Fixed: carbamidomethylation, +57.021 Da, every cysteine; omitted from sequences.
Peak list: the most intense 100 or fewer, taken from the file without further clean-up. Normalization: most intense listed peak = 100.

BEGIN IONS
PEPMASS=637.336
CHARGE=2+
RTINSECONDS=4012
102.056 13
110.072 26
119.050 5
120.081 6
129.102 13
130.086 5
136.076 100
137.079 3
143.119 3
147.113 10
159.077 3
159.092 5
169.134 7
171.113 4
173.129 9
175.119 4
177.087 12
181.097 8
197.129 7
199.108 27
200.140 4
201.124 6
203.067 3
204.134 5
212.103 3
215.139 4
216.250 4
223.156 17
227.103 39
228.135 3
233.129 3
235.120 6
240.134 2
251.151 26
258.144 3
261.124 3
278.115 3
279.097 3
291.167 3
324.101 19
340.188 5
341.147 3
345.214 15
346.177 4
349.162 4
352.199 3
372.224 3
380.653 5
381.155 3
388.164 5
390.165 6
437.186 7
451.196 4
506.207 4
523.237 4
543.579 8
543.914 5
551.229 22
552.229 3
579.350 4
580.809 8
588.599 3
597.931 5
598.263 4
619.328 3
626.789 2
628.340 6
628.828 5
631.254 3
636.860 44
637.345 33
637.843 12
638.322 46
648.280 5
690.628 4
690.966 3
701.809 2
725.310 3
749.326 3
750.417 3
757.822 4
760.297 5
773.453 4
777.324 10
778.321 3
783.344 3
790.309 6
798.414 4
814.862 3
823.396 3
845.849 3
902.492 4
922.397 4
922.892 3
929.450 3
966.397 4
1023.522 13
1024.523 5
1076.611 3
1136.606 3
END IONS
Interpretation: HLTVFEAMPTK (near certain, 99%)
Chemical formula: C58H92N14O16S
Theoretical neutral mass: 1272.6536 Da
Protein match: Inhibitor of carbonic anhydrase (Inhca, Q9DBD0)
Position in protein: 226-236
Species: Mus musculus
Measured neutral mass: 1272.657 Da
Assigned peaks: 102.056 imm(E), 110.072 imm(H), 120.081 imm(F), 129.102 y1-H2O, 130.086 y1-NH3, 147.113 y1, 223.156 a2, 251.151 b2, 345.214 y3, 352.199 b3, 628.340 parent-H2O++, 628.828 parent-NH3++, 798.414 b7, 823.396 y7, 929.450 b8, 1023.522 y9, 1024.523 y9 isotope, 1136.606 y10

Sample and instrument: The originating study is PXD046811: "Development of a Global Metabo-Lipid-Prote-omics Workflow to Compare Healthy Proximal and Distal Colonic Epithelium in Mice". Sample: Mus musculus. The sample: genotype: wild type; health: healthy. Proteolysis: trypsin. The instrument in this experiment was Q Exactive HF-X; ions were fragmented by HCD.